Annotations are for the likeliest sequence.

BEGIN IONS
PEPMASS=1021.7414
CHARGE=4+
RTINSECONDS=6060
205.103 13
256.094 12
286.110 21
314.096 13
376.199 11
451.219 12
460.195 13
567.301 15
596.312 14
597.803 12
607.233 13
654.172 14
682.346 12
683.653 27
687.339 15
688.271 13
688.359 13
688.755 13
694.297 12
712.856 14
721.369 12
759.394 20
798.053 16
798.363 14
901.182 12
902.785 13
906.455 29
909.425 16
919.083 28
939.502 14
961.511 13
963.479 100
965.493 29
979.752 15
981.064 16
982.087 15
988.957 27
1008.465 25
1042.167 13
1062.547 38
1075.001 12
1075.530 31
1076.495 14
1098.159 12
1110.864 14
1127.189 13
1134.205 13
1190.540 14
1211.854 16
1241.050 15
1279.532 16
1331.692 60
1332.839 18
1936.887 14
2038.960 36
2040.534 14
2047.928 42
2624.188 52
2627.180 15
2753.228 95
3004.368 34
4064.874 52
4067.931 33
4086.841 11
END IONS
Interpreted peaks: 688.359 is y(6), 759.394 is y(7), 906.455 is y(8), 963.479 is y(9), 1062.547 is y(10), 567.301 is y(11)^2, 1331.692 is y(13), 988.957 is b(17)^2, 2047.928 is b(18), 2753.228 is b(24), 721.369 is y(14)-18^2, 597.803 is b(11)-17^2, 3004.368 is b(27)-18
Candidate: AADNKKPVNSWTC(cam)EDFLAVDESFQPTAVGFAEALNNK
Certainty: good
Modified residues: carbamidomethylation on C13
Precursor mass error: +1.1 ppm
Cleavages seen: 9 of 36
Taxon: Escherichia coli
Residues the ladder does not order: A1-L17, V19-Q24, P25-T26, E32-K37

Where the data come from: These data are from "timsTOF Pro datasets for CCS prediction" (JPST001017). Sample organism: Escherichia coli. Tryptic digest of Escherichia coli proteins was fractionated by strong cation exchange (SCX) StageTips and measured on a trapped ion mobility instrument. The data serve to test a model that predicts peptide collision cross section (CCS) values. The sample: run type: fraction series; extract: tryptic digest, SCX StageTip fractionation; fraction: SCX fraction 1. Digest: trypsin. Instrument = timsTOF Pro.